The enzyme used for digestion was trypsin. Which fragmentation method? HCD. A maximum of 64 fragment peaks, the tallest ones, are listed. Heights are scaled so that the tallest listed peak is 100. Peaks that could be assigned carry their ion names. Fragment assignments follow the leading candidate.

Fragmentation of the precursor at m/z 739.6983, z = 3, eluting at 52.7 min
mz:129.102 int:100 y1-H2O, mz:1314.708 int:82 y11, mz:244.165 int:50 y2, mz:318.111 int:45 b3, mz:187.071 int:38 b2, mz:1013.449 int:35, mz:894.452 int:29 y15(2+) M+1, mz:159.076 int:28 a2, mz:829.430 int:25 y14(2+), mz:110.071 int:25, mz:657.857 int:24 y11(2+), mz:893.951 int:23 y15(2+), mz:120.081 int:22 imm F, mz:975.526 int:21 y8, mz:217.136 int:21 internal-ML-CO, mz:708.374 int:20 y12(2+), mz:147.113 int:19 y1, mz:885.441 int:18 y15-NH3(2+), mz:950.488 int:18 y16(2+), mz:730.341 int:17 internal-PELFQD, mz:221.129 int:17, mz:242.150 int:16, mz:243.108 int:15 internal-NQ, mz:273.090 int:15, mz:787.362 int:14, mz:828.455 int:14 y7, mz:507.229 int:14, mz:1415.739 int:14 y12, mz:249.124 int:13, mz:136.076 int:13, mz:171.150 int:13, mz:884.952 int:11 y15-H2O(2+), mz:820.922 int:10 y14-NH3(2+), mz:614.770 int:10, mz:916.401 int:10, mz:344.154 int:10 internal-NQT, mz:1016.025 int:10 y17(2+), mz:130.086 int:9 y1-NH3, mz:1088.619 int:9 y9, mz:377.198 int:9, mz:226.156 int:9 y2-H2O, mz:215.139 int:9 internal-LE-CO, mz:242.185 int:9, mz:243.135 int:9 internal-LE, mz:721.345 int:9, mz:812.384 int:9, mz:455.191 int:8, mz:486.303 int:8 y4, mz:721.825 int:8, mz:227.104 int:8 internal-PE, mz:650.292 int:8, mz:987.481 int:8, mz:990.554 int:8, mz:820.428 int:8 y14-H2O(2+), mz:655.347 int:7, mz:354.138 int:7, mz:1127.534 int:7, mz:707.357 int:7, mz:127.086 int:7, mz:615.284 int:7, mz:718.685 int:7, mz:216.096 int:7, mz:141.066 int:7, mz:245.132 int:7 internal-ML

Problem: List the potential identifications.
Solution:
1. DAMLENQTPELFQDVNKPK - very high, 99%

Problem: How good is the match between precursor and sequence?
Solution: The error is -2.4 ppm relative to the theoretical m/z of 739.7001.

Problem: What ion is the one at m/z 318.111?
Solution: For m/z 318.111, the assignment is b3: the first 3 residues (DAM), charge 1+.